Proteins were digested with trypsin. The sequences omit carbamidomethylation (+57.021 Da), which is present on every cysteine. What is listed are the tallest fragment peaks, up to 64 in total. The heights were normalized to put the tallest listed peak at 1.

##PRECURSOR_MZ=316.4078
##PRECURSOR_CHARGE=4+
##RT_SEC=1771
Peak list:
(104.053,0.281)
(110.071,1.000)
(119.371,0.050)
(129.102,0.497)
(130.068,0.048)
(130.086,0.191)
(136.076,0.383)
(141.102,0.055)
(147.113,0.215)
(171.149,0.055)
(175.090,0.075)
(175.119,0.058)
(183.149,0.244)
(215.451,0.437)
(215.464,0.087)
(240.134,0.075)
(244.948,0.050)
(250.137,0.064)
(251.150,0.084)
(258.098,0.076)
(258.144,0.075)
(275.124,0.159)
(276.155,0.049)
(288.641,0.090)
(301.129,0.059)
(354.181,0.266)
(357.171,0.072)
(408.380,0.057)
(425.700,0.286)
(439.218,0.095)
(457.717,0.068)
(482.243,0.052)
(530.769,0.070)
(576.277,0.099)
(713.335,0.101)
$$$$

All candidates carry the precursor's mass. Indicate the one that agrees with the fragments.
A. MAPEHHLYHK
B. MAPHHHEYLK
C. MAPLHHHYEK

The answer is C. b and y ions with a match: 4 for A, 4 for B and 11 for C.

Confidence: 99%
Fragment matches:
mz,ion
104.053,imm. M
110.071,imm. H
129.102,y1-H2O
130.068,y2-NH3^2+
130.086,y1-NH3
136.076,imm. Y
147.113,y1
175.090,a2
251.150,LH internal
258.144,y2-H2O
275.124,HH internal
276.155,y2
288.641,y4^2+
301.129,HY internal
354.181,y8^3+
357.171,y5^2+
425.700,y6^2+
439.218,y3
482.243,y7^2+
530.769,y8^2+
576.277,y4
713.335,y5